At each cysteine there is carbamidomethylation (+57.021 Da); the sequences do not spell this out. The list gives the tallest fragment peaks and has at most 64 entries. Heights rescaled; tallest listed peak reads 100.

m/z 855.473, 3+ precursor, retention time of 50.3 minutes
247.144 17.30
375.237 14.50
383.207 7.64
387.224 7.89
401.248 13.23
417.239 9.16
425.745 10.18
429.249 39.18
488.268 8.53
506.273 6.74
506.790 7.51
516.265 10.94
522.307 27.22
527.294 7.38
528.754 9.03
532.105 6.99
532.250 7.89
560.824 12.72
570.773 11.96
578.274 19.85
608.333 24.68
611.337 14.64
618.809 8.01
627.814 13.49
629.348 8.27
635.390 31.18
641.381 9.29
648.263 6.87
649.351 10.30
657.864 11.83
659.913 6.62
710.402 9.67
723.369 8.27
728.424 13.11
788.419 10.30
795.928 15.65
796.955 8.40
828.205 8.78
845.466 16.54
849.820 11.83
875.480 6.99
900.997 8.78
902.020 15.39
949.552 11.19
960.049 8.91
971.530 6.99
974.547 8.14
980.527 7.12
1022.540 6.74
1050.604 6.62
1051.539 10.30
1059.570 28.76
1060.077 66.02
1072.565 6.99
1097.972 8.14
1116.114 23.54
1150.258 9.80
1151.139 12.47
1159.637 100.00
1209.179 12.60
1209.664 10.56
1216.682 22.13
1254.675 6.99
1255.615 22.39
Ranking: {"FVSISDLLVPKDLGTESQIFISR": "99%"}
PTMs: none
Theoretical neutral mass: 2563.3898 Da
Intensity explained: 52%
Bonds covered: 12 of 22
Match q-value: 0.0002
Measured neutral mass: 2563.397 Da
Order not shown by the fragments: S5-L7, P10-D12, L13-E16, S17-Q18, I21-R23
Identified fragments: y21++ (1159.637), y19++ M+1 (1060.077), b4-H2O+ (429.249), y5+ (635.390), y19++ (1059.570), y4+ (522.307), y20++ (1116.114), b2+ (247.144), y15++ (845.466), y14++ (795.928), y16++ (902.020), y3+ (375.237), y22++ (1209.179), y21-NH3++ (1151.139), b12++ (657.864), y17-H2O++ (949.552), b12-NH3++ (649.351), y7++ (425.745), b9+ (974.547), internal VSIS (387.224), b8+ (875.480)

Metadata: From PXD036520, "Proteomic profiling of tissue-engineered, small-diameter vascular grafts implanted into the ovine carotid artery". Organism of origin: Ovis aries. Digestion of the proteins employed trypsin. Instrument = timsTOF Pro.